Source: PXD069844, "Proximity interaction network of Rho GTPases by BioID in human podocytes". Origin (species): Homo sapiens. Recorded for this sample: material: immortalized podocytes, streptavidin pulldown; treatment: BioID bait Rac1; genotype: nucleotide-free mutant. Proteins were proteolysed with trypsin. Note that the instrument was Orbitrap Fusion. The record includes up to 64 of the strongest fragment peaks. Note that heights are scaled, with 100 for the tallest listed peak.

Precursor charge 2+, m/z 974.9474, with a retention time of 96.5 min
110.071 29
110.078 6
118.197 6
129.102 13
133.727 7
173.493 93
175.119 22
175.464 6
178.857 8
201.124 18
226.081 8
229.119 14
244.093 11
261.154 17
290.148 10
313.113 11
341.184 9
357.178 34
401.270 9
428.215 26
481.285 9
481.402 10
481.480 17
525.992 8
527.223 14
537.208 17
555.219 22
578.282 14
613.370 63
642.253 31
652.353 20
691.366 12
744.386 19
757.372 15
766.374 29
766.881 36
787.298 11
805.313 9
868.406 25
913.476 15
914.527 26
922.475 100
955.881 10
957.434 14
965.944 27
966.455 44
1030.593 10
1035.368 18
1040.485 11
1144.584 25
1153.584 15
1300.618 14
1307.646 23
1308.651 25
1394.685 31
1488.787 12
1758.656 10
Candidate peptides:
  (+27.99)-SQSSHSYDDSTLPLIDR [moderate, 75%]
  S(+27.99)QSSHSYDDSTLPLIDR [very weak, 10%]
The peaks do not settle the modification site.
Protein match: Catenin delta-1 (CTNND1, O60716); Observed mass: 1947.880 Da
Identified fragments for the first candidate:
- 110.071: immonium H
- 175.119: y1
- 226.081: b2-H2O
- 244.093: b2
- 290.148: y2
- 313.113: b3-H2O
- 527.223: a5
- 537.208: b5-H2O
- 555.219: b5
- 613.370: y5
- 642.253: b6
- 757.372: y13-H2O^2+
- 766.374: y13^2+
- 766.881: y13^2+ iso1
- 787.298: b7-H2O
- 805.313: b7
- 914.527: y8
- 965.944: precursor-H2O^2+
- 1035.368: b9
- 1144.584: y10
- 1307.646: y11
- 1308.651: y11 iso1
- 1394.685: y12